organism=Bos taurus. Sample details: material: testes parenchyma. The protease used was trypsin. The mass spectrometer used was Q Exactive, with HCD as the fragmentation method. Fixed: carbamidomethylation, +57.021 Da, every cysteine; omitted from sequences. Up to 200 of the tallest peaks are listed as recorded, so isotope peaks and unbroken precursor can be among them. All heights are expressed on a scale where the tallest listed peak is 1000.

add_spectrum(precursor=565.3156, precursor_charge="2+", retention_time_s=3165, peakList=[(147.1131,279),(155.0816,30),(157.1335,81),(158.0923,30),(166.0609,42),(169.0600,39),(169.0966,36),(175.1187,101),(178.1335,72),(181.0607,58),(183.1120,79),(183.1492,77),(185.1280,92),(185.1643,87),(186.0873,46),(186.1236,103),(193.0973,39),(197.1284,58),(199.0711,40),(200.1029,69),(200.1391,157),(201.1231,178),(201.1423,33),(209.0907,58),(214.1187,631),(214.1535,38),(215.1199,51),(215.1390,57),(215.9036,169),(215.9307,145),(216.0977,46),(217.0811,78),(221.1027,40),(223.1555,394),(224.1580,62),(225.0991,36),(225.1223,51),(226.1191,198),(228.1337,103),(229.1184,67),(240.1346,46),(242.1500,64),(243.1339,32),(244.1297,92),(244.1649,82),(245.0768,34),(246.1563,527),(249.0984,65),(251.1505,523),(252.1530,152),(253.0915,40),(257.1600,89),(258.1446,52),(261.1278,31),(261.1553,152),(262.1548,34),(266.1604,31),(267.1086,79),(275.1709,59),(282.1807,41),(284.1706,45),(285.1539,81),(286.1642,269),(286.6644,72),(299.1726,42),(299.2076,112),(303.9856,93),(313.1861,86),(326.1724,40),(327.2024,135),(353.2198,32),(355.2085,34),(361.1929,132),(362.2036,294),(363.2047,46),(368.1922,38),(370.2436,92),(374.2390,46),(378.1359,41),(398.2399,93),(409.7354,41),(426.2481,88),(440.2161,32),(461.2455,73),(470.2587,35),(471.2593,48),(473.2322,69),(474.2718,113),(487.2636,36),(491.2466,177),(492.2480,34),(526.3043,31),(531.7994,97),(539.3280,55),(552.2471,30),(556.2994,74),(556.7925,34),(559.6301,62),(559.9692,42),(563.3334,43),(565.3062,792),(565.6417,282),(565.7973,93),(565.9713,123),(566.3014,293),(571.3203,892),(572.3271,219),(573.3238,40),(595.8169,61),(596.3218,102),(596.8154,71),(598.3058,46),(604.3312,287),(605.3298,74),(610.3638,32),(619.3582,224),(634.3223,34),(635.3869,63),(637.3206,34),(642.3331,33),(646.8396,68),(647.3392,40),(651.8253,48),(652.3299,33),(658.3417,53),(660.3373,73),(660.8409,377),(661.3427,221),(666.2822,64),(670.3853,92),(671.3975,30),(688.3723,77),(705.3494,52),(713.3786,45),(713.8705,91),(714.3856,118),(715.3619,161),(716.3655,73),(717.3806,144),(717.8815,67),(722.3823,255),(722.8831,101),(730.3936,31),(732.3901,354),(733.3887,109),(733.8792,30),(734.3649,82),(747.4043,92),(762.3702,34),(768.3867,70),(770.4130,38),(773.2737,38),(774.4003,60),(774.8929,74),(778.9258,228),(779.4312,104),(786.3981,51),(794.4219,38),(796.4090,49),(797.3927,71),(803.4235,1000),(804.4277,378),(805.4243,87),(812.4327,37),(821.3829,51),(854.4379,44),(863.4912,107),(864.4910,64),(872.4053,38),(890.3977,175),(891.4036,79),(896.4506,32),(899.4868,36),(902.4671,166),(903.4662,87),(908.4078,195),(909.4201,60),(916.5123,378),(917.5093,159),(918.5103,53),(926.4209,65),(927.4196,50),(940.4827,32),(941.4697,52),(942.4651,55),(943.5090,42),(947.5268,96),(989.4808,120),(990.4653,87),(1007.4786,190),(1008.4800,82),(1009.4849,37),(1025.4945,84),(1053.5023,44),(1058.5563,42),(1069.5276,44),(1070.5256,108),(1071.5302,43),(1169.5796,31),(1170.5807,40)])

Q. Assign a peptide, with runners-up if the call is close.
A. {"GGVLAQIESQK": "near certain, 99%"}

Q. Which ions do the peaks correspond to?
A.
- y1, 147.11
- a3, 186.12
- b3, 214.12
- b3 iso1, 215.12
- y2-H2O, 257.16
- y2-NH3, 258.14
- y2, 275.17
- a4, 299.21
- LAQ internal, 313.19
- b4, 327.20
- y3, 362.20
- y3 iso1, 363.20
- a5, 370.24
- b5, 398.24
- y4-H2O, 473.23
- y4, 491.25
- y4 iso1, 492.25
- b6, 526.30
- y5, 604.33
- y5 iso1, 605.33
- y6-H2O, 714.39
- y6-NH3, 715.36
- y6-NH3 iso1, 716.37
- y6, 732.39
- y6 iso1, 733.39
- y7-NH3, 786.40
- y7, 803.42
- y7 iso1, 804.43
- y7 iso2, 805.42
- y8-NH3, 899.49
- y8, 916.51
- y8 iso1, 917.51
- y8 iso2, 918.51

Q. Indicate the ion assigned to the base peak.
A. At m/z 803.4235: y7, corresponding to the last 7 residues (AQIESQK), charge 1+.

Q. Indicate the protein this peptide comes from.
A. C-type lectin domain family 18 member C (MRCL, A6QQ44), residues 336 to 346.

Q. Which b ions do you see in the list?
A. b3, b4, b5 and b6.

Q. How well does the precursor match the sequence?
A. Since the calculated m/z is 565.3142, the error works out to +2.4 ppm.